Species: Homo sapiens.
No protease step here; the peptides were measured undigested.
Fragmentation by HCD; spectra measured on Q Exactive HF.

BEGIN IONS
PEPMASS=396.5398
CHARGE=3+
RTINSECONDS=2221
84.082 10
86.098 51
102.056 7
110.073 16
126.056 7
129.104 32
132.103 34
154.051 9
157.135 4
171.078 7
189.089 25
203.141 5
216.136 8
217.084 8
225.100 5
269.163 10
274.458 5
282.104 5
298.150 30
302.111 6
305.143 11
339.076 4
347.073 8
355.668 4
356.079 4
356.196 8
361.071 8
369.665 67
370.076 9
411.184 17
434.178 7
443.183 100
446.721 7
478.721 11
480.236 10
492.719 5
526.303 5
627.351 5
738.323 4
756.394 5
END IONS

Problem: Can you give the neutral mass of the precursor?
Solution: Neutral mass = 3 × (m/z − 1.00728) = 1186.598 Da.

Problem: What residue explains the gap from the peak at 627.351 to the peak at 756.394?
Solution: The two peaks differ by 129.043; this matches glutamate (E), residue mass 129.043.

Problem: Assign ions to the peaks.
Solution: imm(K-NH3) 84.082, imm(L/I) 86.098, imm(E) 102.056, imm(H) 110.073, y1 132.103, a2 189.089, b2 217.084, y2 269.163, y3 356.196, y5 526.303, y6 627.351, y7 756.394

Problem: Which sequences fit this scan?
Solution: SESKETGLSHL
Certainty: 99%